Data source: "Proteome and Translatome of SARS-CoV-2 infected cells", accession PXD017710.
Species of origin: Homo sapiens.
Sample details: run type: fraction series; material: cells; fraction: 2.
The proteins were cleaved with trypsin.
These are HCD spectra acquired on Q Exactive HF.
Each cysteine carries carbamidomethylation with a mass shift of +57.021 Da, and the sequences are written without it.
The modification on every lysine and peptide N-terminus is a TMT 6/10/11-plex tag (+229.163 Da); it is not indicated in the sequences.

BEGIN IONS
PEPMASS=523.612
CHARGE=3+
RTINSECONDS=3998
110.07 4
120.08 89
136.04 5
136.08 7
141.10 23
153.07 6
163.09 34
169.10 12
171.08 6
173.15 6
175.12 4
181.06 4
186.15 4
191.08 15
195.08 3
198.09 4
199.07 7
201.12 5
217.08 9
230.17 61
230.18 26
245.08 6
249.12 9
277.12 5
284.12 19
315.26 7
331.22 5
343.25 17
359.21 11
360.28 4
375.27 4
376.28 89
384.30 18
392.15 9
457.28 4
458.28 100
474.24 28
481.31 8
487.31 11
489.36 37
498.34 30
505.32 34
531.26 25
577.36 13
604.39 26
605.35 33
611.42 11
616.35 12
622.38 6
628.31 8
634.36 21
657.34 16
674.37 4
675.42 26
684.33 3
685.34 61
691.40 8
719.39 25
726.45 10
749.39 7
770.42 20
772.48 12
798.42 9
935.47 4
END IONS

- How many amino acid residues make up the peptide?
  Its length is 9 residues.

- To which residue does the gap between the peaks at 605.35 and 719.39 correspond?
  The step is 114.04; asparagine (N) has residue mass 114.04 and matches it.

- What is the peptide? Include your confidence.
  LDFNTDEEK
Certainty: 99%
Runners-up: -

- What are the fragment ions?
  376.28 y1 | 505.32 y2 | 634.36 y3 | 749.39 y4 | 343.25 b1 | 458.28 b2 | 605.35 b3 | 719.39 b4 | 935.47 b6 | 487.31 y2-18 | 616.35 y3-18 | 315.26 a1 | 577.36 a3 | 691.40 a4 | 199.07 internal TD-18 | 217.08 internal TD | 245.08 internal DE | 120.08 imm. F | 230.17 cleaved tag